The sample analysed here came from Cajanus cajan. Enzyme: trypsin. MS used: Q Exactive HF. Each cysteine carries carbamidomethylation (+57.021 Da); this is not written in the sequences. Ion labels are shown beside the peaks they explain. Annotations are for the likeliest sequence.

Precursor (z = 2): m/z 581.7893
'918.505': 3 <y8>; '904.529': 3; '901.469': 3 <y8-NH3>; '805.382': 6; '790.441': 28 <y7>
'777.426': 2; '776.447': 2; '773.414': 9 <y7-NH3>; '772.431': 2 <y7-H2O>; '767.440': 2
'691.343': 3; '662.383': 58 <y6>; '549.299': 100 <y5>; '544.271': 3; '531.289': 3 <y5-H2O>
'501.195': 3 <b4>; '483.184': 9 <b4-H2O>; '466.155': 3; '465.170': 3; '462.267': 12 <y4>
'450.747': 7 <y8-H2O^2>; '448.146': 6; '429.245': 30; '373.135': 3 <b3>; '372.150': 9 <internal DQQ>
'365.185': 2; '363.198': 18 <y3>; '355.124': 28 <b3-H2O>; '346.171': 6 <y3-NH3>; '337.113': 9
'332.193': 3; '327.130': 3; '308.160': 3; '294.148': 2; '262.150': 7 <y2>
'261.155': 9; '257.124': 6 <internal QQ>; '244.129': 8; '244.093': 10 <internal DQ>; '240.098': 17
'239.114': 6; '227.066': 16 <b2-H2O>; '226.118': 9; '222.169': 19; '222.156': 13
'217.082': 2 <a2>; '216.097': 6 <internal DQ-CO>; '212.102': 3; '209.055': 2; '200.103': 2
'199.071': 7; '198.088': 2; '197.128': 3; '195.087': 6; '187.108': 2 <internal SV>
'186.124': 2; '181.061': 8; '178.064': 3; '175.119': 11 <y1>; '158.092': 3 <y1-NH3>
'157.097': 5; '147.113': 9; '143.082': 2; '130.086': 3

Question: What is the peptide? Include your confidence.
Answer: EDQQISVTSR (confidence 0.99)

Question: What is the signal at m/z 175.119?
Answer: That's y1 at m/z 175.119, in other words the last residue (R), charge 1+.

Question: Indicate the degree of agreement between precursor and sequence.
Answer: m/z (calc) = 581.7886; error = +1.3 ppm.

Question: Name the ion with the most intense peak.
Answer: The signal at m/z 549.299 corresponds to y5, namely the last 5 residues (SVTSR), charge 1+.